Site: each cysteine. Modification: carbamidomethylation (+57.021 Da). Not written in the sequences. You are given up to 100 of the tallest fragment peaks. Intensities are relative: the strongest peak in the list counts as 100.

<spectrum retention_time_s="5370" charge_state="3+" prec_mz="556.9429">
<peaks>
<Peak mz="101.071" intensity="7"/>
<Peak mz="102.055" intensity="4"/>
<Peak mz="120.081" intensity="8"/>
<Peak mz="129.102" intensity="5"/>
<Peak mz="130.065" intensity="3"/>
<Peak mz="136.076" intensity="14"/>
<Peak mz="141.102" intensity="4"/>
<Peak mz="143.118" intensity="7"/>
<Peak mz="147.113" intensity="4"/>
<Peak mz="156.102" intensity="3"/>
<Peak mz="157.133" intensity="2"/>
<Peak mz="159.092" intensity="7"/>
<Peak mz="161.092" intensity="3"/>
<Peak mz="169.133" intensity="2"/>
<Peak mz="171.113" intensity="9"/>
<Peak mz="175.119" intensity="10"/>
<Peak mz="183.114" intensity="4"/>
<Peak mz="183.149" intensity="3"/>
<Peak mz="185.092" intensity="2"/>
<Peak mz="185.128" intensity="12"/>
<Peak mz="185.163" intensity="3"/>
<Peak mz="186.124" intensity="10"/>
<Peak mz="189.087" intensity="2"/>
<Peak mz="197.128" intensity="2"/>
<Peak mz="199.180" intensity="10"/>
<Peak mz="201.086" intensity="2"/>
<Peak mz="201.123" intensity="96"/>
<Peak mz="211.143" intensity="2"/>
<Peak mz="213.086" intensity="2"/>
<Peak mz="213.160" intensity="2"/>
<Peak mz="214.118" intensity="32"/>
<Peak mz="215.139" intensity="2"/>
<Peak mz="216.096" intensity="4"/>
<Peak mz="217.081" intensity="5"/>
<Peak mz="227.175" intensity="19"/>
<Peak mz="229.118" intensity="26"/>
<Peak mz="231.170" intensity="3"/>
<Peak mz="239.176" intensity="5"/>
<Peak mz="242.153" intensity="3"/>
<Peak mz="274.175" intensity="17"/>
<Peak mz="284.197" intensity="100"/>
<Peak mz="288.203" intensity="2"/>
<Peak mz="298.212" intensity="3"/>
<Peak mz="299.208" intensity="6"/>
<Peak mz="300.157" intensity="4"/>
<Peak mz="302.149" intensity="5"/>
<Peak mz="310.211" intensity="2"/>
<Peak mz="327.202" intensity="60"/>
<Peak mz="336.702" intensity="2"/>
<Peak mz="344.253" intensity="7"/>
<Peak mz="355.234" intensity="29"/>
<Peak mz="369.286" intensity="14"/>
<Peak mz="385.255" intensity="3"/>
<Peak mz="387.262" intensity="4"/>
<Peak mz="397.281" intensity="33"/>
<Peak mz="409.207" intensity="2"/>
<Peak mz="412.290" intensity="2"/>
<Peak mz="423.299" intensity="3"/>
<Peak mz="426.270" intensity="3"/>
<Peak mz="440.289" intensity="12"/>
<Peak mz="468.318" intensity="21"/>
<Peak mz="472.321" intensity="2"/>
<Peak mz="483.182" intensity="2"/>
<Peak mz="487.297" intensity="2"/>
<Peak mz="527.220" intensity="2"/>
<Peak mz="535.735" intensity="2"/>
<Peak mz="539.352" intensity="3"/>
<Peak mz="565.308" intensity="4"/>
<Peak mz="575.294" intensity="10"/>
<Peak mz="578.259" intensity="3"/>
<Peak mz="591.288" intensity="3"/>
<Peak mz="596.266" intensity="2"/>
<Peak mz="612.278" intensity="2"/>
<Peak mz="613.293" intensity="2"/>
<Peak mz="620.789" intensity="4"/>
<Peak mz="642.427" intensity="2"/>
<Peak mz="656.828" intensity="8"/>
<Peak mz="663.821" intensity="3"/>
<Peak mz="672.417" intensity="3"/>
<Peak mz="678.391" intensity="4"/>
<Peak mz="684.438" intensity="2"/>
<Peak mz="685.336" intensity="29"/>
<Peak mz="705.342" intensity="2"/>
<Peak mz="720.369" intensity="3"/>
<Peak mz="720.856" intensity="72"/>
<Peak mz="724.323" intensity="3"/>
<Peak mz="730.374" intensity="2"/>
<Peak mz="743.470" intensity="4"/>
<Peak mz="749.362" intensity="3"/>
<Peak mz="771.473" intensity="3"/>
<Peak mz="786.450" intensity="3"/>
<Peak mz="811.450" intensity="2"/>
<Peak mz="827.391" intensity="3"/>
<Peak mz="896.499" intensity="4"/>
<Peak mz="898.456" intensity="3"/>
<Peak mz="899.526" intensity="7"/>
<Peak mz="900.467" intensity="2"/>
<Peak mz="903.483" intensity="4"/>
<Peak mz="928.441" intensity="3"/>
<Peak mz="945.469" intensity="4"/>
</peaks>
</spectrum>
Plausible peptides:
- DIAGYSFNEMRPLR	99%
Chemical formula: C73H113N21O22S
Monoisotopic mass: 1667.8090 Da
Error: -1.3 ppm
Share of listed intensity explained: 32%
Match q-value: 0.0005
Neutral mass: 1667.807 Da
Order not shown by the fragments: D1-I2, S6-E9, M10-R11
Annotation: immonium E (102.055), immonium F (120.081), immonium Y (136.076), y1 (175.119), a2 (201.123), b2 (229.118), y2 (288.203), b3 (300.157), y5++ (336.702), y3 (385.255), y9++ (575.294), y10++ (656.828), y11++ (685.336), y12++ (720.856), y7-NH3 (898.456)
Likely interfering peptide: DHETLQPVEYYFK/3 at m/z 556.94, with y1 (147.113), b4 (483.182), b5 (596.266), b6 (724.323), y7 (945.469)

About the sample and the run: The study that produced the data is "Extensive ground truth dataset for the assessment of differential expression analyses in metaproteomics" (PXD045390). The peptides result from digestion with trypsin. Instrument: Orbitrap Exploris 480; fragmentation: HCD.